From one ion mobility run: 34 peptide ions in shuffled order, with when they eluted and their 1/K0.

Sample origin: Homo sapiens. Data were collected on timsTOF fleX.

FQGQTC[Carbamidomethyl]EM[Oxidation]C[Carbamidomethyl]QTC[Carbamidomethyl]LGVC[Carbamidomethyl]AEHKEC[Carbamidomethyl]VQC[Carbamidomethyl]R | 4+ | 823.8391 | 15.9 min | 0.957
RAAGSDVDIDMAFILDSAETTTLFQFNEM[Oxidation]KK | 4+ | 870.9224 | 42.0 min | 1.054
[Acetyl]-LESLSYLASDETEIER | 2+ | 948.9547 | 34.3 min | 1.119
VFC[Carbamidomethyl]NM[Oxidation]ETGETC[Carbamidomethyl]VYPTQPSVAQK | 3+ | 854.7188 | 22.3 min | 0.980
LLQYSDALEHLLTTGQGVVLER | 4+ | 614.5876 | 41.1 min | 0.871
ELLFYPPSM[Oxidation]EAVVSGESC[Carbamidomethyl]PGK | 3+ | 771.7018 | 33.2 min | 0.988
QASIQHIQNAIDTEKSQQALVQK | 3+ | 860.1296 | 21.8 min | 1.050
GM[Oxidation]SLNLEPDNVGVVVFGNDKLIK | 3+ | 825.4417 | 35.5 min | 1.053
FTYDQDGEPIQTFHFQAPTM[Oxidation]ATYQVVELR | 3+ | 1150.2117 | 35.3 min | 1.088
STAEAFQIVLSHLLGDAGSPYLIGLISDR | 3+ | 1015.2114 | 42.1 min | 1.087
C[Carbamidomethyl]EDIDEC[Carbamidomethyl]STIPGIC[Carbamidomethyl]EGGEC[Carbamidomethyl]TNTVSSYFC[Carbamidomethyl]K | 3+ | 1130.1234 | 33.1 min | 1.061
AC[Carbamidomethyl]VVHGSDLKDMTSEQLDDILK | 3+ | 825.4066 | 31.2 min | 1.011
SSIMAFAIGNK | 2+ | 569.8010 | 30.7 min | 0.888
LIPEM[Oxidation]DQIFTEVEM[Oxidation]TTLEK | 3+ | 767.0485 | 38.5 min | 0.943
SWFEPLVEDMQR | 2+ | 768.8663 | 37.6 min | 0.985
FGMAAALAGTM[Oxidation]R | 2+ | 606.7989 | 25.7 min | 0.890
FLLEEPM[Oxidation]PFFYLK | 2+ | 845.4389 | 41.5 min | 1.057
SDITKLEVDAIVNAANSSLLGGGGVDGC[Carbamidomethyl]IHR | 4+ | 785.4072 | 39.7 min | 1.021
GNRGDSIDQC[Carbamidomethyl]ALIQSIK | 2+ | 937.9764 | 25.7 min | 1.079
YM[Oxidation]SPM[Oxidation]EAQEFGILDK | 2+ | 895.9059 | 28.7 min | 1.062
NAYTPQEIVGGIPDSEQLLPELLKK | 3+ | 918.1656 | 39.3 min | 0.968
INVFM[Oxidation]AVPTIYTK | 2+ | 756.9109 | 34.9 min | 0.996
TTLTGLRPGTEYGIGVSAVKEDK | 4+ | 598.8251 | 24.2 min | 0.906
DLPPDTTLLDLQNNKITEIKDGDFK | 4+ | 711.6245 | 33.6 min | 0.910
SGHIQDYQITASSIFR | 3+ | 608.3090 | 29.5 min | 0.858
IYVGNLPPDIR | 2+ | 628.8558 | 28.6 min | 0.897
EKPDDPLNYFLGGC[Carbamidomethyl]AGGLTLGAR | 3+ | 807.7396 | 39.1 min | 0.899
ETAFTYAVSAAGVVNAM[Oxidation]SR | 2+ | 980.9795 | 33.1 min | 1.136
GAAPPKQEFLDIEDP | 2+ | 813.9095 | 29.5 min | 1.029
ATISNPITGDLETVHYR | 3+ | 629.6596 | 28.1 min | 0.853
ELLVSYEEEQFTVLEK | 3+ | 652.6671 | 36.5 min | 0.869
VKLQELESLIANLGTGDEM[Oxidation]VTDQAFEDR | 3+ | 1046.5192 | 41.9 min | 1.035
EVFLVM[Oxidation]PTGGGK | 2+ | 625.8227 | 24.6 min | 0.876
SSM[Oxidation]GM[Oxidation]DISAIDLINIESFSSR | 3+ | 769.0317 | 39.6 min | 0.958